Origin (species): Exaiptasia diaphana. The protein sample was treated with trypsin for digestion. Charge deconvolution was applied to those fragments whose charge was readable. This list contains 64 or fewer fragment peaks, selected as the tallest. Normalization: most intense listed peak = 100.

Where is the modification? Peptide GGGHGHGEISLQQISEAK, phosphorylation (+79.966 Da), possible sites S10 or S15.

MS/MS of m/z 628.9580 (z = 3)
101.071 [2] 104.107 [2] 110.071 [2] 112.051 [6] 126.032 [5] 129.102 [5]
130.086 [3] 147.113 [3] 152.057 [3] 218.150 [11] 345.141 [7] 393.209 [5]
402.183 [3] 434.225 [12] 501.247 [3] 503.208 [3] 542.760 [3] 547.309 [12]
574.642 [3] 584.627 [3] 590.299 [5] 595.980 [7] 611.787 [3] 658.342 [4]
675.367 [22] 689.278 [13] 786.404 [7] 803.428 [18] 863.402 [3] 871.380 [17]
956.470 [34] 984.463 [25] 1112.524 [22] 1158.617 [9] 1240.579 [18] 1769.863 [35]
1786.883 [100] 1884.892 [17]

Fits S10, not S15: y5 at 547.309, y6 at 675.367 and y7 at 803.428. GGGHGHGEIS[Phospho]LQQISEAK, with S10 as the site.

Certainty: secure
Ions assigned:
m/z 984.463: b11-H3PO4
m/z 1112.524: b12-H3PO4
m/z 675.367: y6
m/z 1240.579: b13-H3PO4
m/z 803.428: y7
m/z 871.380: b10-H3PO4
m/z 689.278: b8
m/z 547.309: y5
m/z 434.225: y4
m/z 218.150: y2
m/z 345.141: b8 2+
m/z 786.404: y7-NH3
m/z 129.102: y1-H2O
m/z 393.209: y7-H2O 2+
m/z 658.342: y6-NH3
m/z 147.113: y1
m/z 130.086: y1-NH3
m/z 503.208: b6
m/z 101.071: immonium Q
m/z 110.071: immonium H